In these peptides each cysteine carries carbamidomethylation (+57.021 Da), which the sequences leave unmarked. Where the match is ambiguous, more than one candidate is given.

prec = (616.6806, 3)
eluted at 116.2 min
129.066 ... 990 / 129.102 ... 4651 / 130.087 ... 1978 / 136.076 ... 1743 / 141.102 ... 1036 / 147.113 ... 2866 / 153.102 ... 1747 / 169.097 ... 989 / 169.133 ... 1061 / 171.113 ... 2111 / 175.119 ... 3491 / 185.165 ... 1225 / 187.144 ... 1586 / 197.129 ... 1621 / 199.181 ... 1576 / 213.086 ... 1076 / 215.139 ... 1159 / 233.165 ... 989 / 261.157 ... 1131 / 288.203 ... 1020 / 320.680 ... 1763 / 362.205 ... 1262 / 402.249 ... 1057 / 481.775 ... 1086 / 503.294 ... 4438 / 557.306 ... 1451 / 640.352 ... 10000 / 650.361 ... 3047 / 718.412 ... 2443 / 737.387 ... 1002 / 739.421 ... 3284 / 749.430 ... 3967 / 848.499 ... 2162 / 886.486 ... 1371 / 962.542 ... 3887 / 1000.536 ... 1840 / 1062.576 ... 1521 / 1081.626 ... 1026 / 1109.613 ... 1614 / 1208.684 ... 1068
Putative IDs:
1) APIRPDVVNFVHTNLR [99%]
Formula: C83H134N26O22
Theoretical neutral mass: 1847.0166 Da
Mass error: +1.8 ppm
Share of listed intensity explained: 58%
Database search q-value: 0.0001
From protein: Ribosomal protein L4 (RPL4, H0ZGK7)
Position in protein: 30-45
Labelled peaks:
129.066 ... 990 none / 129.102 ... 4651 none / 130.087 ... 1978 none / 136.076 ... 1743 none / 141.102 ... 1036 a2 / 147.113 ... 2866 none / 153.102 ... 1747 none / 169.097 ... 989 b2 / 169.133 ... 1061 none / 171.113 ... 2111 none / 175.119 ... 3491 y1 / 185.165 ... 1225 none / 187.144 ... 1586 none / 197.129 ... 1621 none / 199.181 ... 1576 none / 213.086 ... 1076 int. PD / 215.139 ... 1159 none / 233.165 ... 989 none / 261.157 ... 1131 none / 288.203 ... 1020 y2 / 320.680 ... 1763 y5²⁺ / 362.205 ... 1262 none / 402.249 ... 1057 y3 / 481.775 ... 1086 b9²⁺ / 503.294 ... 4438 y4 / 557.306 ... 1451 none / 640.352 ... 10000 y5 / 650.361 ... 3047 b6 / 718.412 ... 2443 none / 737.387 ... 1002 none / 739.421 ... 3284 y6 / 749.430 ... 3967 b7 / 848.499 ... 2162 b8 / 886.486 ... 1371 y7 / 962.542 ... 3887 b9 / 1000.536 ... 1840 y8 / 1062.576 ... 1521 none / 1081.626 ... 1026 none / 1109.613 ... 1614 b10 / 1208.684 ... 1068 b11

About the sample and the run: The biological material was derived from Taeniopygia guttata. The sample: run type: fraction series; extract: RIPA buffer protein extract, SDS-PAGE in-gel tryptic digest. Digestion: trypsin. Spectra were acquired by HCD fragmentation; the instrument was Q Exactive.